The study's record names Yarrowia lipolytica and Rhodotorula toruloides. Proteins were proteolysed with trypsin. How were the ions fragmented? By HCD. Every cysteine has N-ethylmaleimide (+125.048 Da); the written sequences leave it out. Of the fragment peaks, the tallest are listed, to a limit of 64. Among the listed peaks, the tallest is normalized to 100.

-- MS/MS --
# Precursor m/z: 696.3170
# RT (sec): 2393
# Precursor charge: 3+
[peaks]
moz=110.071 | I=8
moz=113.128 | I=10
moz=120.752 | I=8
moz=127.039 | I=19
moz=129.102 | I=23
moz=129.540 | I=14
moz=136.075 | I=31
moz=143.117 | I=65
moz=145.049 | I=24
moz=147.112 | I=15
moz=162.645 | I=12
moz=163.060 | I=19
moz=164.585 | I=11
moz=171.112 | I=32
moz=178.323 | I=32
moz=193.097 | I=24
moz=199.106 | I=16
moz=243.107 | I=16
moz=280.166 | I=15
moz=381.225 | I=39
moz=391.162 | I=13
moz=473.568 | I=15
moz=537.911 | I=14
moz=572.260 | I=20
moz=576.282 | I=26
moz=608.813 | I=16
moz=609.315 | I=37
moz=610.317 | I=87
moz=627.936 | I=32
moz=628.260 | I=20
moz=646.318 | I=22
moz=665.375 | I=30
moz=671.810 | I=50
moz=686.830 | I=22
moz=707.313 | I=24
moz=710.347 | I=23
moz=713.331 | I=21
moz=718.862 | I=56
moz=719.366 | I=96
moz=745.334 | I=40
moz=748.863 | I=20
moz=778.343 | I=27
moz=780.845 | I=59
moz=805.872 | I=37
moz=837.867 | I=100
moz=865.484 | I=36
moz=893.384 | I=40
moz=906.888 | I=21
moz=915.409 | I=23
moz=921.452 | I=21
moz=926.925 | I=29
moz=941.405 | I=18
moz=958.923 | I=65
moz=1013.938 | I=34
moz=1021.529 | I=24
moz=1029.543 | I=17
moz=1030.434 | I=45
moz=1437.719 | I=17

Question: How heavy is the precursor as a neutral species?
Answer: M = (m/z − 1.00728) × 3 = 2085.929 Da.

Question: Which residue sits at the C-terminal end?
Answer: R (arginine).

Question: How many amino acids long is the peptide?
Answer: Peptide length = 20 residues.

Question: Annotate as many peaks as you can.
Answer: immonium H (110.071), a2 (143.117), b2 (171.112), y11++ (572.260), y13++ (671.810), y7 (707.313), b7 (745.334), y8 (778.343), y15++ (780.845), y16-CH4SO++ (805.872), y16++ (837.867), y17-NH3++ (893.384), y9 (915.409), y18++ (958.923), y10 (1030.434)

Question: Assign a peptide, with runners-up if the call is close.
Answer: AVNQNAM(+15.99)AQIDHAMSGAGER (confident, 99%)

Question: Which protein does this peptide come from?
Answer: Protein BFR2 (RHTO0S_01e17062g, A0A061AFA2, Rhodotorula toruloides), residues 326 to 345; the same sequence is also encoded elsewhere (other genes: 1).

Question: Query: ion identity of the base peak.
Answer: The peak at m/z 837.867 belongs to y16++, i.e. the last 16 residues (NAMAQIDHAMSGAGER), charge 2+.

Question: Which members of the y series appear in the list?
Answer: y7, y8, y9, y10, y11, y13, y15, y16 and y18.